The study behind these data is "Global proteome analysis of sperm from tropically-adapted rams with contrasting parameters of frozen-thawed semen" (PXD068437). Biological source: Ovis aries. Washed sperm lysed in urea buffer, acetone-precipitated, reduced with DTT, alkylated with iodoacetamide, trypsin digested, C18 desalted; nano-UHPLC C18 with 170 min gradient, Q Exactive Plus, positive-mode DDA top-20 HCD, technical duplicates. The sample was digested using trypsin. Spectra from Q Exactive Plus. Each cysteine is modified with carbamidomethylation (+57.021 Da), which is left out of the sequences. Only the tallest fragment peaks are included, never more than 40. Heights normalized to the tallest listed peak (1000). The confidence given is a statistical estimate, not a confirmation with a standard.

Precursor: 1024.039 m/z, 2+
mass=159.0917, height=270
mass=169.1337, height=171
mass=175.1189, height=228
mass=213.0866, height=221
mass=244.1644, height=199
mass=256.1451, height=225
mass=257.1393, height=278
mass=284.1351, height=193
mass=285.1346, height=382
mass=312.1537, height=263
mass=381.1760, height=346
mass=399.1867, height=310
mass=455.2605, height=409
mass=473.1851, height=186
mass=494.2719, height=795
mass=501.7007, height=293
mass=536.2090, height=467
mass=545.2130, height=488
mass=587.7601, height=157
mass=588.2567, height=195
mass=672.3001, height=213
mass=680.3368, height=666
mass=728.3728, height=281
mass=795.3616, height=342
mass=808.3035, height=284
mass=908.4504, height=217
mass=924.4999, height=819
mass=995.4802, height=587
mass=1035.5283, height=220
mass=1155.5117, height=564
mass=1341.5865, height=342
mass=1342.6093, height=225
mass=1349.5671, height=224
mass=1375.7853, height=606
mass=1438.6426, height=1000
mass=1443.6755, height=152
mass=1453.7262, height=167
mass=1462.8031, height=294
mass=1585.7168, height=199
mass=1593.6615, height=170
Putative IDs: {"DPVSWSPLIQPVCLPNPK": "almost certain, 99%"}
Mods: only the fixed ones | Formula: C94H147N23O26S | Monoisotopic mass: 2046.0608 Da | Share of listed intensity explained: 33% | Neutral mass: 2046.063 Da | Order not fixed by the main ion series: D1-P2, P7-Q10, P11-V12, C13-L14, P15-N16, P17-K18
Ion assignments: 924.4999 y8; 1375.7853 y12; 455.2605 y4; 381.1760 b4-18; 399.1867 b4; 1462.8031 y13; 728.3728 y6; 159.0917 W immonium; 312.1537 b3; 213.0866 b2; 1035.5283 y9-17; 672.3001 b6; 244.1644 y2